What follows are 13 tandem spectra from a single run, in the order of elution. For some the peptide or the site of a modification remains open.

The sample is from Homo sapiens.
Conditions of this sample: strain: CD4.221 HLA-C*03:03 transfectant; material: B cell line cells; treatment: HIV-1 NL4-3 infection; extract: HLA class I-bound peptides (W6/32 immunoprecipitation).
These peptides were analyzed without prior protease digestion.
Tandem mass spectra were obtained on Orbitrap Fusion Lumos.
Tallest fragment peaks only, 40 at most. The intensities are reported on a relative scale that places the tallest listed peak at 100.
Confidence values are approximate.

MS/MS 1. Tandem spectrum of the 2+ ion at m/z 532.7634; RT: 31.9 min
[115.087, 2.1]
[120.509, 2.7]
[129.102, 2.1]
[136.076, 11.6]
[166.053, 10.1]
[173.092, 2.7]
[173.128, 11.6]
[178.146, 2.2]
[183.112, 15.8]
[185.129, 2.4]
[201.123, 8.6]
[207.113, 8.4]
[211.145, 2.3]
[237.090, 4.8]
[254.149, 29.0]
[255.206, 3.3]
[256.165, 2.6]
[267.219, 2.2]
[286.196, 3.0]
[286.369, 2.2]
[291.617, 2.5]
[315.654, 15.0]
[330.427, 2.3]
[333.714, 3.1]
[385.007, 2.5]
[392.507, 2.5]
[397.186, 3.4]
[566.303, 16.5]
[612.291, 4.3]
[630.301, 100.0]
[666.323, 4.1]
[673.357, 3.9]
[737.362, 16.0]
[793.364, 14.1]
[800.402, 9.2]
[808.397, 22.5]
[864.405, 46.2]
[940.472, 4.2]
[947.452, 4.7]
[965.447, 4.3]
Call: VTAYPNRPM[Oxidation]
Estimated confidence: 95%
Modifications: oxidation on M9
Precursor error: +0.2 ppm
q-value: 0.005
Neutral mass: 1063.512 Da
Peaks accounted for:
[115.087, 2.1] = ?
[120.509, 2.7] = ?
[129.102, 2.1] = ?
[136.076, 11.6] = immonium Y
[166.053, 10.1] = y1
[173.092, 2.7] = internal-TA
[173.128, 11.6] = a2
[178.146, 2.2] = ?
[183.112, 15.8] = b2-H2O
[185.129, 2.4] = ?
[201.123, 8.6] = b2
[207.113, 8.4] = ?
[211.145, 2.3] = ?
[237.090, 4.8] = ?
[254.149, 29.0] = b3-H2O
[255.206, 3.3] = ?
[256.165, 2.6] = ?
[267.219, 2.2] = ?
[286.196, 3.0] = ?
[286.369, 2.2] = ?
[291.617, 2.5] = ?
[315.654, 15.0] = y5^2
[330.427, 2.3] = ?
[333.714, 3.1] = ?
[385.007, 2.5] = ?
[392.507, 2.5] = ?
[397.186, 3.4] = y6^2
[566.303, 16.5] = y5-CH4SO
[612.291, 4.3] = ?
[630.301, 100.0] = y5
[666.323, 4.1] = ?
[673.357, 3.9] = ?
[737.362, 16.0] = ?
[793.364, 14.1] = y6
[800.402, 9.2] = y7-CH4SO
[808.397, 22.5] = ?
[864.405, 46.2] = y7
[940.472, 4.2] = ?
[947.452, 4.7] = ?
[965.447, 4.3] = y8

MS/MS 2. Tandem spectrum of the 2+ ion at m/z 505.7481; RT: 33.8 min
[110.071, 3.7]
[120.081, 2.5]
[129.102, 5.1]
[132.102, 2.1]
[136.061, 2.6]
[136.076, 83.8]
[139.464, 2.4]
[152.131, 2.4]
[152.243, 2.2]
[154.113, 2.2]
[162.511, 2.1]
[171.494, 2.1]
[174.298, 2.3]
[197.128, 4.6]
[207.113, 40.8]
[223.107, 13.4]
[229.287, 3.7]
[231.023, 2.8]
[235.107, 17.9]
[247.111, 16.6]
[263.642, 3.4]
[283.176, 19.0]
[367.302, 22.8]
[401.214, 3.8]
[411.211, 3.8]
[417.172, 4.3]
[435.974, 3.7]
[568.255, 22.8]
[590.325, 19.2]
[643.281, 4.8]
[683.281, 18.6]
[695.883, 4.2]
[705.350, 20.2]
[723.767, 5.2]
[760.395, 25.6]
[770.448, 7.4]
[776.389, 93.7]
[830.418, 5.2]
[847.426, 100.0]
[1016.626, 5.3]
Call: YAADNSRTL
Estimated confidence: 95%
Modifications: none
Precursor error: -1.2 ppm
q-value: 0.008
Neutral mass: 1009.482 Da
Peaks accounted for:
[110.071, 3.7] = ?
[120.081, 2.5] = ?
[129.102, 5.1] = ?
[132.102, 2.1] = y1
[136.061, 2.6] = ?
[136.076, 83.8] = immonium Y
[139.464, 2.4] = ?
[152.131, 2.4] = ?
[152.243, 2.2] = ?
[154.113, 2.2] = ?
[162.511, 2.1] = ?
[171.494, 2.1] = ?
[174.298, 2.3] = ?
[197.128, 4.6] = ?
[207.113, 40.8] = a2
[223.107, 13.4] = ?
[229.287, 3.7] = ?
[231.023, 2.8] = ?
[235.107, 17.9] = b2
[247.111, 16.6] = ?
[263.642, 3.4] = ?
[283.176, 19.0] = ?
[367.302, 22.8] = ?
[401.214, 3.8] = ?
[411.211, 3.8] = ?
[417.172, 4.3] = ?
[435.974, 3.7] = ?
[568.255, 22.8] = ?
[590.325, 19.2] = y5
[643.281, 4.8] = ?
[683.281, 18.6] = ?
[695.883, 4.2] = ?
[705.350, 20.2] = y6
[723.767, 5.2] = ?
[760.395, 25.6] = ?
[770.448, 7.4] = ?
[776.389, 93.7] = y7
[830.418, 5.2] = ?
[847.426, 100.0] = y8
[1016.626, 5.3] = ?

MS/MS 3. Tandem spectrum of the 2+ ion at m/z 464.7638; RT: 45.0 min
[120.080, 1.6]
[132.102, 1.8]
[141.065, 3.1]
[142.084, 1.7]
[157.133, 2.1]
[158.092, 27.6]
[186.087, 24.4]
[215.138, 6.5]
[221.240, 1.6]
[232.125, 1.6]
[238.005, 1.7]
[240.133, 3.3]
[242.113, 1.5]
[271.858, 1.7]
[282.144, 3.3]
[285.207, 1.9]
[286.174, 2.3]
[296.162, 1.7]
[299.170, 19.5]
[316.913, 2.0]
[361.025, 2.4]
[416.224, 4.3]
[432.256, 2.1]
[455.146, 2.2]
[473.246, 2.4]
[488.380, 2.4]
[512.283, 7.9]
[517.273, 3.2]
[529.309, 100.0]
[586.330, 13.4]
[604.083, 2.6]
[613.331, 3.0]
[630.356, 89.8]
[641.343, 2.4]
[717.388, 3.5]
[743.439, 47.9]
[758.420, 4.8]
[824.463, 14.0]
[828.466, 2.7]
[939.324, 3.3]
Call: NAITPGSRL
Estimated confidence: 95%
Modifications: none
Precursor error: -0.8 ppm
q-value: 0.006
Neutral mass: 927.513 Da
Peaks accounted for:
[120.080, 1.6] = ?
[132.102, 1.8] = y1
[141.065, 3.1] = ?
[142.084, 1.7] = ?
[157.133, 2.1] = ?
[158.092, 27.6] = a2
[186.087, 24.4] = b2
[215.138, 6.5] = internal-IT
[221.240, 1.6] = ?
[232.125, 1.6] = ?
[238.005, 1.7] = ?
[240.133, 3.3] = ?
[242.113, 1.5] = internal-PGS
[271.858, 1.7] = ?
[282.144, 3.3] = b3-NH3
[285.207, 1.9] = ?
[286.174, 2.3] = internal-AIT
[296.162, 1.7] = ?
[299.170, 19.5] = b3
[316.913, 2.0] = ?
[361.025, 2.4] = ?
[416.224, 4.3] = ?
[432.256, 2.1] = y4
[455.146, 2.2] = ?
[473.246, 2.4] = ?
[488.380, 2.4] = ?
[512.283, 7.9] = y5-NH3
[517.273, 3.2] = ?
[529.309, 100.0] = y5
[586.330, 13.4] = ?
[604.083, 2.6] = ?
[613.331, 3.0] = y6-NH3
[630.356, 89.8] = y6
[641.343, 2.4] = ?
[717.388, 3.5] = ?
[743.439, 47.9] = y7
[758.420, 4.8] = ?
[824.463, 14.0] = ?
[828.466, 2.7] = ?
[939.324, 3.3] = ?

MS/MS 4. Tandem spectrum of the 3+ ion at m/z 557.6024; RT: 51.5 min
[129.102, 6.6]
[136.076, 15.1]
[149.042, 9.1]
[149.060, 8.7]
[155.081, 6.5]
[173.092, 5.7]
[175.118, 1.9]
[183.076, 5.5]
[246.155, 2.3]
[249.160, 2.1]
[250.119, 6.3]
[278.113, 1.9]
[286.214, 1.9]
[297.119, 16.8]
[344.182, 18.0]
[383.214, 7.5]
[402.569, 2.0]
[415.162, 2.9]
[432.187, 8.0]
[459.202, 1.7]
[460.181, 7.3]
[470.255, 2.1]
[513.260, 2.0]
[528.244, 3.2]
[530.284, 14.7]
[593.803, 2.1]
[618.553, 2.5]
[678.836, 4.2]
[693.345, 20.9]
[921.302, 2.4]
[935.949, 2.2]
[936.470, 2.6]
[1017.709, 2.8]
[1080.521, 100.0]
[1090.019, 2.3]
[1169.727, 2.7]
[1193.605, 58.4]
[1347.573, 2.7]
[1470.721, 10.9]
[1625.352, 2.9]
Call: EANYIGSDKYFHAR
Estimated confidence: 99%
Modifications: none
Precursor error: +0.3 ppm
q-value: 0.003
Neutral mass: 1669.785 Da
Peaks accounted for:
[129.102, 6.6] = ?
[136.076, 15.1] = immonium Y
[149.042, 9.1] = ?
[149.060, 8.7] = ?
[155.081, 6.5] = ?
[173.092, 5.7] = a2
[175.118, 1.9] = y1
[183.076, 5.5] = b2-H2O
[246.155, 2.3] = y2
[249.160, 2.1] = ?
[250.119, 6.3] = internal-NY-CO
[278.113, 1.9] = internal-NY
[286.214, 1.9] = ?
[297.119, 16.8] = b3-H2O
[344.182, 18.0] = ?
[383.214, 7.5] = y3
[402.569, 2.0] = ?
[415.162, 2.9] = ?
[432.187, 8.0] = ?
[459.202, 1.7] = ?
[460.181, 7.3] = b4-H2O
[470.255, 2.1] = ?
[513.260, 2.0] = y4-NH3
[528.244, 3.2] = ?
[530.284, 14.7] = y4
[593.803, 2.1] = ?
[618.553, 2.5] = ?
[678.836, 4.2] = y11^2
[693.345, 20.9] = y5
[921.302, 2.4] = ?
[935.949, 2.2] = ?
[936.470, 2.6] = y7
[1017.709, 2.8] = ?
[1080.521, 100.0] = y9
[1090.019, 2.3] = ?
[1169.727, 2.7] = ?
[1193.605, 58.4] = y10
[1347.573, 2.7] = ?
[1470.721, 10.9] = y12
[1625.352, 2.9] = ?

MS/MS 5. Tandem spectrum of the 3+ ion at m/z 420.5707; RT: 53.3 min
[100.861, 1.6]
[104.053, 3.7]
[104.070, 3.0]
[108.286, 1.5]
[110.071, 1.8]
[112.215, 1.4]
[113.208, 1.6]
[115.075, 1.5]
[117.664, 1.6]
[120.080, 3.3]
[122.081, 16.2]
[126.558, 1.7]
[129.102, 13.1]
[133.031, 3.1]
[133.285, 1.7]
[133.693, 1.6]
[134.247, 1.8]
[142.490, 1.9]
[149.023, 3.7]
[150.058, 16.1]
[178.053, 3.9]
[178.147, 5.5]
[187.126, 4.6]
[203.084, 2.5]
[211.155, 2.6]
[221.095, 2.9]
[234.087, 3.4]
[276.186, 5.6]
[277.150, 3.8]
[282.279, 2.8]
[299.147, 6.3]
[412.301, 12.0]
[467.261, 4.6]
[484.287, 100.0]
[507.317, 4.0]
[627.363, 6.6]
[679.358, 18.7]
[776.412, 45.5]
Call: RVIDPKKAMAM
Estimated confidence: 90%
Modifications: none
Precursor error: +1.0 ppm
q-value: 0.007
Neutral mass: 1258.690 Da
Peaks accounted for:
[100.861, 1.6] = ?
[104.053, 3.7] = immonium M
[104.070, 3.0] = ?
[108.286, 1.5] = ?
[110.071, 1.8] = ?
[112.215, 1.4] = ?
[113.208, 1.6] = ?
[115.075, 1.5] = ?
[117.664, 1.6] = ?
[120.080, 3.3] = b2-NH3^2
[122.081, 16.2] = ?
[126.558, 1.7] = ?
[129.102, 13.1] = ?
[133.031, 3.1] = ?
[133.285, 1.7] = ?
[133.693, 1.6] = ?
[134.247, 1.8] = ?
[142.490, 1.9] = ?
[149.023, 3.7] = ?
[150.058, 16.1] = y1
[178.053, 3.9] = ?
[178.147, 5.5] = ?
[187.126, 4.6] = ?
[203.084, 2.5] = y2-H2O
[211.155, 2.6] = ?
[221.095, 2.9] = y2
[234.087, 3.4] = ?
[276.186, 5.6] = ?
[277.150, 3.8] = ?
[282.279, 2.8] = ?
[299.147, 6.3] = ?
[412.301, 12.0] = ?
[467.261, 4.6] = b4-NH3
[484.287, 100.0] = b4
[507.317, 4.0] = ?
[627.363, 6.6] = internal-PKKAMA
[679.358, 18.7] = y6
[776.412, 45.5] = y7

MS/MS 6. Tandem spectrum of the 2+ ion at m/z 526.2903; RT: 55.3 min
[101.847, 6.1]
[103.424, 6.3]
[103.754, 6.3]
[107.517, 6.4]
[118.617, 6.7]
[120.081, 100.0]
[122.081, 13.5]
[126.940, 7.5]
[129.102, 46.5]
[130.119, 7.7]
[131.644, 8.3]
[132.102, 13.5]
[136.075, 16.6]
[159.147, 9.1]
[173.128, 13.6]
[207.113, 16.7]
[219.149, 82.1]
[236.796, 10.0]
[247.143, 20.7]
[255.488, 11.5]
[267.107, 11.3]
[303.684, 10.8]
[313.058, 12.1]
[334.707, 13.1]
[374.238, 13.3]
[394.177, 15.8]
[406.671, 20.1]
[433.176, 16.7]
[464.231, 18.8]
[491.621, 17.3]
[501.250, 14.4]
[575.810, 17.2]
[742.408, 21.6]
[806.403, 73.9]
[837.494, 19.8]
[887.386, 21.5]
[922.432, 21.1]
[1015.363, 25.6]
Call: not identified
Neutral mass: 1050.566 Da

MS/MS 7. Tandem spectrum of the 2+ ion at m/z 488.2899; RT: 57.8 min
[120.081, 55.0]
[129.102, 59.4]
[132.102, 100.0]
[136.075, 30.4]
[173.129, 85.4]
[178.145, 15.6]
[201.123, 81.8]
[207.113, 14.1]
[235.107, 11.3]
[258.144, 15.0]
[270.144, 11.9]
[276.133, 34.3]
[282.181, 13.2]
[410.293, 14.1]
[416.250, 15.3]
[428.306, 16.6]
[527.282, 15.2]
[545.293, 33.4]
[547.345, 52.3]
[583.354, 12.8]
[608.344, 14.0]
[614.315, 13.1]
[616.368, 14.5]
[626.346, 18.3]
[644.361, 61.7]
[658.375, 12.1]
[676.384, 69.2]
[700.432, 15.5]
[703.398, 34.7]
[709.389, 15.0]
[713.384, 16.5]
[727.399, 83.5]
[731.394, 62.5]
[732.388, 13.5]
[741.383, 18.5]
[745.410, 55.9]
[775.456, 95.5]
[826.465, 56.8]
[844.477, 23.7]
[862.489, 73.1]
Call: LSVEKSTVL
Estimated confidence: 99%
Modifications: none
Precursor error: +0.4 ppm
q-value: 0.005
Neutral mass: 974.565 Da
Peaks accounted for:
[120.081, 55.0] = ?
[129.102, 59.4] = ?
[132.102, 100.0] = y1
[136.075, 30.4] = ?
[173.129, 85.4] = a2
[178.145, 15.6] = ?
[201.123, 81.8] = b2
[207.113, 14.1] = ?
[235.107, 11.3] = ?
[258.144, 15.0] = internal-EK
[270.144, 11.9] = ?
[276.133, 34.3] = ?
[282.181, 13.2] = b3-H2O
[410.293, 14.1] = ?
[416.250, 15.3] = internal-KSTV
[428.306, 16.6] = ?
[527.282, 15.2] = ?
[545.293, 33.4] = ?
[547.345, 52.3] = y5
[583.354, 12.8] = ?
[608.344, 14.0] = ?
[614.315, 13.1] = ?
[616.368, 14.5] = a6
[626.346, 18.3] = b6-H2O
[644.361, 61.7] = b6
[658.375, 12.1] = y6-H2O
[676.384, 69.2] = y6
[700.432, 15.5] = ?
[703.398, 34.7] = ?
[709.389, 15.0] = ?
[713.384, 16.5] = ?
[727.399, 83.5] = b7-H2O
[731.394, 62.5] = ?
[732.388, 13.5] = ?
[741.383, 18.5] = ?
[745.410, 55.9] = b7
[775.456, 95.5] = y7
[826.465, 56.8] = b8-H2O
[844.477, 23.7] = b8
[862.489, 73.1] = y8

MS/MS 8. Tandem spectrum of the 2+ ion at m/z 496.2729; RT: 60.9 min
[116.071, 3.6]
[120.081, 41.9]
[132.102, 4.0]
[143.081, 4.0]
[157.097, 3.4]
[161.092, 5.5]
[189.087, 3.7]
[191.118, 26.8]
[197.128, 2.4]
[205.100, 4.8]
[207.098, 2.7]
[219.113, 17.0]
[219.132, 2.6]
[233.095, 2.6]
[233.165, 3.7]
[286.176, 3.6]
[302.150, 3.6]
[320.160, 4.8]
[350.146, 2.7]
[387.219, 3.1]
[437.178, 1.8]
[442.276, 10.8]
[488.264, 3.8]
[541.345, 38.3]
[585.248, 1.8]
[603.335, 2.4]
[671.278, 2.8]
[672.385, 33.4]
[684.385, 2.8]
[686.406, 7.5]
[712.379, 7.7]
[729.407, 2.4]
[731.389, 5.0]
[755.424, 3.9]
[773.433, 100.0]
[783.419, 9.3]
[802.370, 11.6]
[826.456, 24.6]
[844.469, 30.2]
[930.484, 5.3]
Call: FATMVRPVA
Estimated confidence: 98%
Modifications: none
Precursor error: -0.8 ppm
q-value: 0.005
Neutral mass: 990.531 Da
Peaks accounted for:
[116.071, 3.6] = ?
[120.081, 41.9] = immonium F
[132.102, 4.0] = ?
[143.081, 4.0] = ?
[157.097, 3.4] = ?
[161.092, 5.5] = ?
[189.087, 3.7] = ?
[191.118, 26.8] = a2
[197.128, 2.4] = internal-PV
[205.100, 4.8] = internal-TM-CO
[207.098, 2.7] = ?
[219.113, 17.0] = b2
[219.132, 2.6] = ?
[233.095, 2.6] = internal-TM
[233.165, 3.7] = ?
[286.176, 3.6] = y3
[302.150, 3.6] = b3-H2O
[320.160, 4.8] = b3
[350.146, 2.7] = ?
[387.219, 3.1] = y7^2
[437.178, 1.8] = ?
[442.276, 10.8] = y4
[488.264, 3.8] = internal-TMVR
[541.345, 38.3] = y5
[585.248, 1.8] = ?
[603.335, 2.4] = ?
[671.278, 2.8] = ?
[672.385, 33.4] = y6
[684.385, 2.8] = ?
[686.406, 7.5] = ?
[712.379, 7.7] = ?
[729.407, 2.4] = ?
[731.389, 5.0] = ?
[755.424, 3.9] = y7-H2O
[773.433, 100.0] = y7
[783.419, 9.3] = ?
[802.370, 11.6] = ?
[826.456, 24.6] = y8-H2O
[844.469, 30.2] = y8
[930.484, 5.3] = ?

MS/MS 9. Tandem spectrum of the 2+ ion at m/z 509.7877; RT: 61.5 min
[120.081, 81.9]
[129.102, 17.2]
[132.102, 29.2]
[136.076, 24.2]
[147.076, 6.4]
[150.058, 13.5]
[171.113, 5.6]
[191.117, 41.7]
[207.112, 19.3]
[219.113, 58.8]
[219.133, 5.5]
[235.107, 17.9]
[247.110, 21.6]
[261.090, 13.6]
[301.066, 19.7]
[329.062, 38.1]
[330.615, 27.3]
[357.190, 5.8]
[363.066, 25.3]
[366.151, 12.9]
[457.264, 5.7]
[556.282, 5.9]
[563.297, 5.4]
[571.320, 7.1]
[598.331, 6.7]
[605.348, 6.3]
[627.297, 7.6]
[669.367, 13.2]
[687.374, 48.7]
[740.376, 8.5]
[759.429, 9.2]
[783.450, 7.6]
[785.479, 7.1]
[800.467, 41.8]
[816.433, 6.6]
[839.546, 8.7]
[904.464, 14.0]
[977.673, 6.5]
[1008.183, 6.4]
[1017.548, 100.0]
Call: unassigned
Neutral mass: 1017.561 Da

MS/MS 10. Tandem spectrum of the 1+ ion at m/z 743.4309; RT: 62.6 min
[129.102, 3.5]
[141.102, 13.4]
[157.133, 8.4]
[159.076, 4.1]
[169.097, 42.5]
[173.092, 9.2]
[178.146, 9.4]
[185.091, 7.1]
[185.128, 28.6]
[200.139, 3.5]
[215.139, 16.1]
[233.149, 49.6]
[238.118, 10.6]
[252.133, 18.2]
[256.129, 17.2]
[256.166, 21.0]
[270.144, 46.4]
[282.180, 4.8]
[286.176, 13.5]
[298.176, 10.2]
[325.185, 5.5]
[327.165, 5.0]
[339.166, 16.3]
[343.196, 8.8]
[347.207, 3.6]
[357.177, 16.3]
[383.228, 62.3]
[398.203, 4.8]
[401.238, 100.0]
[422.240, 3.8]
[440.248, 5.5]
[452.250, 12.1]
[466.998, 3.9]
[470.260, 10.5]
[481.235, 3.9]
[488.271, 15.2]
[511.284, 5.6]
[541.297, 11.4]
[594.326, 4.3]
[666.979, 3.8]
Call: IAASPATL
Estimated confidence: 95%
Modifications: none
Precursor error: +1.5 ppm
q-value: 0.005
Neutral mass: 742.424 Da
Peaks accounted for:
[129.102, 3.5] = ?
[141.102, 13.4] = internal-PA-CO
[157.133, 8.4] = a2
[159.076, 4.1] = internal-AS
[169.097, 42.5] = internal-PA
[173.092, 9.2] = internal-AT
[178.146, 9.4] = ?
[185.091, 7.1] = internal-SP
[185.128, 28.6] = b2
[200.139, 3.5] = ?
[215.139, 16.1] = y2-H2O
[233.149, 49.6] = y2
[238.118, 10.6] = internal-ASP-H2O
[252.133, 18.2] = internal-PAT-H2O
[256.129, 17.2] = internal-ASP
[256.166, 21.0] = b3
[270.144, 46.4] = internal-PAT
[282.180, 4.8] = ?
[286.176, 13.5] = y3-H2O
[298.176, 10.2] = ?
[325.185, 5.5] = b4-H2O
[327.165, 5.0] = internal-AASP
[339.166, 16.3] = ?
[343.196, 8.8] = b4
[347.207, 3.6] = ?
[357.177, 16.3] = internal-SPAT
[383.228, 62.3] = y4-H2O
[398.203, 4.8] = ?
[401.238, 100.0] = y4
[422.240, 3.8] = b5-H2O
[440.248, 5.5] = b5
[452.250, 12.1] = ?
[466.998, 3.9] = ?
[470.260, 10.5] = y5-H2O
[481.235, 3.9] = ?
[488.271, 15.2] = y5
[511.284, 5.6] = b6
[541.297, 11.4] = y6-H2O
[594.326, 4.3] = b7-H2O
[666.979, 3.8] = ?

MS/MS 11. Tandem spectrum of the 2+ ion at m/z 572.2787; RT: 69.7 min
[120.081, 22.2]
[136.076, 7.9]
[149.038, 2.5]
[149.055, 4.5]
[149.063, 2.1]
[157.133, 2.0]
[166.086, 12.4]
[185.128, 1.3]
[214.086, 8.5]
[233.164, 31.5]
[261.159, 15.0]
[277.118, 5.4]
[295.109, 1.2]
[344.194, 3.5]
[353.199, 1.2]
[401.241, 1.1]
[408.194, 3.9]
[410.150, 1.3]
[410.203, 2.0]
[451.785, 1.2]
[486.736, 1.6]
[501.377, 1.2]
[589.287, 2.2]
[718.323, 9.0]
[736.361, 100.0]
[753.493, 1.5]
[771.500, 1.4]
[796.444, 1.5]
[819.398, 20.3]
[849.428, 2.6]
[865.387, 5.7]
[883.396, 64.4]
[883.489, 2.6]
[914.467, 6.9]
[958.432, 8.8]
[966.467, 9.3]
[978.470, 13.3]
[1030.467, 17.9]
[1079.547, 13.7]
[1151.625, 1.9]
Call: LFM[Oxidation]PRSTEF
Estimated confidence: 95%
Modifications: oxidation on M3
Precursor error: -0.2 ppm
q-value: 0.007
Neutral mass: 1142.543 Da
Peaks accounted for:
[120.081, 22.2] = immonium F
[136.076, 7.9] = ?
[149.038, 2.5] = ?
[149.055, 4.5] = ?
[149.063, 2.1] = ?
[157.133, 2.0] = ?
[166.086, 12.4] = y1
[185.128, 1.3] = ?
[214.086, 8.5] = ?
[233.164, 31.5] = a2
[261.159, 15.0] = b2
[277.118, 5.4] = y2-H2O
[295.109, 1.2] = internal-FM[Oxidation]
[344.194, 3.5] = b3-CH4SO
[353.199, 1.2] = ?
[401.241, 1.1] = ?
[408.194, 3.9] = b3
[410.150, 1.3] = ?
[410.203, 2.0] = ?
[451.785, 1.2] = ?
[486.736, 1.6] = ?
[501.377, 1.2] = ?
[589.287, 2.2] = ?
[718.323, 9.0] = ?
[736.361, 100.0] = y6
[753.493, 1.5] = ?
[771.500, 1.4] = ?
[796.444, 1.5] = ?
[819.398, 20.3] = y7-CH4SO
[849.428, 2.6] = b7
[865.387, 5.7] = y7-H2O
[883.396, 64.4] = y7
[883.489, 2.6] = ?
[914.467, 6.9] = b8-CH4SO
[958.432, 8.8] = ?
[966.467, 9.3] = y8-CH4SO
[978.470, 13.3] = b8
[1030.467, 17.9] = y8
[1079.547, 13.7] = ?
[1151.625, 1.9] = ?

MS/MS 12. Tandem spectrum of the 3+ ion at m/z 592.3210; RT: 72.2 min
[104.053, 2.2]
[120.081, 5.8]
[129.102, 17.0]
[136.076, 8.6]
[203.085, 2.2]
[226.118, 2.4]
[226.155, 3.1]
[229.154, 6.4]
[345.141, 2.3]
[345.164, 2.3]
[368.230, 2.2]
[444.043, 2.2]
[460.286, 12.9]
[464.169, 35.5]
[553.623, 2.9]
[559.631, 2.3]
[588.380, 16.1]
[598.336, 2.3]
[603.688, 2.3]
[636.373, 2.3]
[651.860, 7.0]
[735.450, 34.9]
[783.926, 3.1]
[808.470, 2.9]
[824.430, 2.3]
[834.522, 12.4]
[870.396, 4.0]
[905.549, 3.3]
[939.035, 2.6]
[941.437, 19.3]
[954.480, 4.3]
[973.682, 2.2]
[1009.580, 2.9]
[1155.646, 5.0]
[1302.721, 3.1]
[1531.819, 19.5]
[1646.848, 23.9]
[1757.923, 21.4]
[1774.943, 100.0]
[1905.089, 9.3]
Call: none found
Neutral mass: 1773.941 Da

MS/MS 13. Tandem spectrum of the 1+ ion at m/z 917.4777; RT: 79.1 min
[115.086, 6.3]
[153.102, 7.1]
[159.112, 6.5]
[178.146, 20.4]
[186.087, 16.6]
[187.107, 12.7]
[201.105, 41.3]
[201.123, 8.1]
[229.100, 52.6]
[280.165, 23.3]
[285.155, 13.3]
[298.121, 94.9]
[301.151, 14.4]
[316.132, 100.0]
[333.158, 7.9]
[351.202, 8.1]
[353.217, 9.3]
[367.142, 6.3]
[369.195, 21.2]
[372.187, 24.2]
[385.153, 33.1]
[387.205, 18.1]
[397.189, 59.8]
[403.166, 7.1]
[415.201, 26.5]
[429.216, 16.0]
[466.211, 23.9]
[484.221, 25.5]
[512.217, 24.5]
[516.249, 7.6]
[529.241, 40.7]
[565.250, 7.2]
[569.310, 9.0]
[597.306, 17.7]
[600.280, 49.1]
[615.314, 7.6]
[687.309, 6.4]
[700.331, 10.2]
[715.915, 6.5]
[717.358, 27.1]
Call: LSPMSVNAV
Estimated confidence: 90%
Modifications: none
Precursor error: +1.8 ppm
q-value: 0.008
Neutral mass: 916.470 Da
Peaks accounted for:
[115.086, 6.3] = ?
[153.102, 7.1] = ?
[159.112, 6.5] = ?
[178.146, 20.4] = ?
[186.087, 16.6] = ?
[187.107, 12.7] = ?
[201.105, 41.3] = ?
[201.123, 8.1] = b2
[229.100, 52.6] = ?
[280.165, 23.3] = ?
[285.155, 13.3] = y3-H2O
[298.121, 94.9] = ?
[301.151, 14.4] = ?
[316.132, 100.0] = ?
[333.158, 7.9] = ?
[351.202, 8.1] = ?
[353.217, 9.3] = ?
[367.142, 6.3] = ?
[369.195, 21.2] = ?
[372.187, 24.2] = ?
[385.153, 33.1] = ?
[387.205, 18.1] = ?
[397.189, 59.8] = ?
[403.166, 7.1] = ?
[415.201, 26.5] = ?
[429.216, 16.0] = b4
[466.211, 23.9] = ?
[484.221, 25.5] = ?
[512.217, 24.5] = ?
[516.249, 7.6] = b5
[529.241, 40.7] = ?
[565.250, 7.2] = ?
[569.310, 9.0] = ?
[597.306, 17.7] = b6-H2O
[600.280, 49.1] = ?
[615.314, 7.6] = b6
[687.309, 6.4] = ?
[700.331, 10.2] = y7-NH3
[715.915, 6.5] = ?
[717.358, 27.1] = y7